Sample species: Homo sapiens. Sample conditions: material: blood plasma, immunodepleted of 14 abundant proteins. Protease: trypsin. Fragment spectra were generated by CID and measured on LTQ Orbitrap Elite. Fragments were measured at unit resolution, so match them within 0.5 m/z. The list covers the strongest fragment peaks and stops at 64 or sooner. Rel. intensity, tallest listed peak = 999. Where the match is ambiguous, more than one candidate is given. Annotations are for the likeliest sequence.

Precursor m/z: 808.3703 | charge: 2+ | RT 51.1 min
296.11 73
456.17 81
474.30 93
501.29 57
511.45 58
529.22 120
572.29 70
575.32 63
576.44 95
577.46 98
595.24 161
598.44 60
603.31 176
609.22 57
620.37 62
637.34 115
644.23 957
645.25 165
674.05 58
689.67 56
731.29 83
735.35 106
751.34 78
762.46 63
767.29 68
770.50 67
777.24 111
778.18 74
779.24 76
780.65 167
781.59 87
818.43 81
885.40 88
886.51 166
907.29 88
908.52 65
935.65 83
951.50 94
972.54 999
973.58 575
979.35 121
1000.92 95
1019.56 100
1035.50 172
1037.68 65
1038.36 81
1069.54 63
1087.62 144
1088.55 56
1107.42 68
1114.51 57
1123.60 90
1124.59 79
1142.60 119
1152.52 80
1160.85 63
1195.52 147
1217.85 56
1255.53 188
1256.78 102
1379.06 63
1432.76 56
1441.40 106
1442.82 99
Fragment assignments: 474.30 y4, 637.34 y5 +Y, 885.40 y7 +TF, 972.54 y8 +S, 1087.62 y9 +D, 529.22 b4, 644.23 b5 +D, 731.29 b6 +S, 979.35 b8 +TF, 1142.60 b9 +Y, 1255.53 b10 +L, 1441.40 b12 +GE, 456.17 y4-H2O, 620.37 y5-NH3, 767.29 y6-NH3, 1069.54 y9-H2O, 296.11 b2-NH3, 501.29 a4, 1114.51 a9, 645.25 b5 isotope, 973.58 y8 isotope, 1088.55 y9 isotope
Top candidate: [Formyl]-RQSEDSTFYLGER - moderate, 80%; else RQS[Formyl]EDSTFYLGER - very weak, 10%
Localization is not certain.
Species: Homo sapiens
Neutral mass: 1614.726 Da